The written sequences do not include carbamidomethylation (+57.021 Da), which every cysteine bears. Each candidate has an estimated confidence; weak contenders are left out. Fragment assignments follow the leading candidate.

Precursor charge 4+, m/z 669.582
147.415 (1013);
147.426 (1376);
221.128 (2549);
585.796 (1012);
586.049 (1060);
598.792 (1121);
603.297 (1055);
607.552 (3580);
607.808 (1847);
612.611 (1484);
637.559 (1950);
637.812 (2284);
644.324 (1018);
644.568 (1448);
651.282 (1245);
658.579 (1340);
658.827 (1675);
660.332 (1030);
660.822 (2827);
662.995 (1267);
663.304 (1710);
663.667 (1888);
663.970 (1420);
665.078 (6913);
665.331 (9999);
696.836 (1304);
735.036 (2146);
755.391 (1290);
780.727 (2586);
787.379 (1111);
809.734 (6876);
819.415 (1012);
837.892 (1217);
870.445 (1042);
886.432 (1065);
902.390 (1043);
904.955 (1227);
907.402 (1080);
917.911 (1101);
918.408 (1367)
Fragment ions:
  755.391 y(12)++
  819.415 y(13)++ +Q
  735.036 y(18)+++
  780.727 y(19)+++ +H
  585.796 y(19)++++
  809.734 y(20)+++ +S
  607.552 y(20)++++
  644.324 y(21)++++ +F
  221.128 a(2)
  665.078 prec-H2O++++
  665.331 prec-NH3++++
  586.049 y(19)++++ 13C
  607.808 y(20)++++ 13C
Candidates:
- TFSHSTYLTQHQRTHTGERPYK: 0.60
Observed mass: 2674.299 Da

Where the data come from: Method used for fragmentation: HCD. No biological sample was used; the peptides were synthesised.